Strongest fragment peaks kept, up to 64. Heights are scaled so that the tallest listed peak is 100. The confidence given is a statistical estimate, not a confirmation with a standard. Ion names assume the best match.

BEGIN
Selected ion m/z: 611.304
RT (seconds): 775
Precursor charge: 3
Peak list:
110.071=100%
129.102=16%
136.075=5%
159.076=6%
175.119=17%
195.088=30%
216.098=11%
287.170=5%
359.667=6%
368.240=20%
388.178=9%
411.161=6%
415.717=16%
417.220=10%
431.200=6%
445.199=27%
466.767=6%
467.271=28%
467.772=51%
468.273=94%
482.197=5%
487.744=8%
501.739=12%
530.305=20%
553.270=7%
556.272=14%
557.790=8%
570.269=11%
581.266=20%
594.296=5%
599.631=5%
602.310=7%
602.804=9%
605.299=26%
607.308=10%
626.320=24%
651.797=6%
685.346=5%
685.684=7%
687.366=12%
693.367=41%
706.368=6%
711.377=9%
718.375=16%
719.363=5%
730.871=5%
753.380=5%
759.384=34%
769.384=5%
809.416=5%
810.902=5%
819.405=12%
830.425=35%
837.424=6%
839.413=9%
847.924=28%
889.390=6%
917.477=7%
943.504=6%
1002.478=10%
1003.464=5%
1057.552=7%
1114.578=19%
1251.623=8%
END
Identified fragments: 175.12 y1 | 417.22 y4 | 530.31 y5 | 693.37 y6 | 830.43 y7 | 415.72 y7++ | 943.50 y8 | 1057.55 y9 | 1114.58 y10 | 557.79 y10++ | 1251.62 y11 | 626.32 y11++ | 711.38 y13++ | 819.41 y15++ | 847.92 y16++ | 195.09 b2 | 411.16 b4 | 482.20 b5 | 581.27 b6 | 359.67 b7++ | 388.18 b8++ | 889.39 b9 | 445.20 b9++ | 1002.48 b10 | 501.74 b10++ | 570.27 b11++ | 651.80 b12++ | 810.90 y15-NH3++ | 839.41 y16-NH3++ | 553.27 a6 | 605.30 prec-H2O+++ | 159.08 int. GT | 110.07 imm(H) | 136.08 imm(Y)
Candidate: HGTDAVHGNLHYINGAR
P(correct): 99%
Modified residues: none | Theoretical neutral mass: 1830.8874 Da | Explained intensity: 58% | Bond coverage: 13 of 16 | Source protein: Glycosyl transferase family 2 (Amuc_2081, B2UPB9) | Position in protein: 110-126

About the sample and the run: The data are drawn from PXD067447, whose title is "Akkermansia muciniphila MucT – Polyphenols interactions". The material is from Akkermansia muciniphila ATCC BAA-835. The study examines how the gut bacterium Akkermansia muciniphila MucT adapts at the proteome level to dietary proanthocyanidins, with attention to iron acquisition and xenosiderophore uptake. Cultures were grown in basal medium with cranberry PACs, grape skin PACs, urolithin A or a vehicle control, in triplicate, and harvested after 12 and 21 hours. Conditions of this sample: strain: MucT (ATCC BAA-835); material: cells; medium: basal medium; treatment: vehicle control; time: 12 h. The protease here was trypsin. MS2 spectra: HCD, acquired on Orbitrap Exploris 480.